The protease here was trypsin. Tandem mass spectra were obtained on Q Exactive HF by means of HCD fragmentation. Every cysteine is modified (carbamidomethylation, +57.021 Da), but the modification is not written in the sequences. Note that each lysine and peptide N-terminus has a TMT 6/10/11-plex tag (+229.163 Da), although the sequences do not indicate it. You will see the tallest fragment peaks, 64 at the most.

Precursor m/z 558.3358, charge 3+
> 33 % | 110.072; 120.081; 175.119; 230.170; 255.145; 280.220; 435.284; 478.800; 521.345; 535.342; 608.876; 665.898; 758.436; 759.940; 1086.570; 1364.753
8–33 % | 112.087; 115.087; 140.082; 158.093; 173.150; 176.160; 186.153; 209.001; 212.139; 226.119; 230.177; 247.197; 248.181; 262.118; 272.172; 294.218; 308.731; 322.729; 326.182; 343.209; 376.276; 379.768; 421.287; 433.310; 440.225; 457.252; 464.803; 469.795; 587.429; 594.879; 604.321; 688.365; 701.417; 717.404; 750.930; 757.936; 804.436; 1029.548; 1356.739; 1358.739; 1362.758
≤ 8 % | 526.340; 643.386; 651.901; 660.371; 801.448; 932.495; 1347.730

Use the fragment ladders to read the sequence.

A precursor at m/z 558.3358 with charge 3+ means a neutral mass of 1671.986 Da.

For the y series, read from the C-terminus and start from water plus a proton (19.018):
y1 175.119: +156.101 = R
y2 272.172: +97.053 = P
y3 343.209: +71.037 = A
y4 457.252: +114.043 = N
y5 604.321: +147.069 = F
y6 717.404: +113.083 = L/I
y7 804.436: +87.032 = S
y8 932.495: +128.059 = Q
y9 1029.548: +97.053 = P
y10 1086.570: +57.022 = G
The whole peptide (MH+) lies 586.42 above the last y ion, matching K(+229.16) with the terminal +229.16

Match = KGPQSLFNAPR, mass (calc.) = 1671.983 Da. The steps do not tell L from I, so the letters chosen there are not shown by the ladders.

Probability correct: 99%
Ions assigned: 230.170 whole tag, 478.800 b5^2, 255.145 y2-17, 665.898 b8^2, 1086.570 y10, 535.342 b6^2, 120.081 Imm-F, 435.284 b4^2, 608.876 b7^2, 175.119 y1, 272.172 y2, 804.436 y7, 604.321 y5, 158.093 y1-17, 1029.548 y9, 322.729 b2^2, 469.795 b5-18^2, 457.252 y4, 343.209 y3, 717.404 y6, 112.087 Imm-R-17, 294.218 b1^2, 326.182 y3-17, 262.118 int(FN), 587.429 b1, 440.225 y4-17, 226.119 int(PQ), 701.417 b9^2, 526.340 b6-18^2, 932.495 y8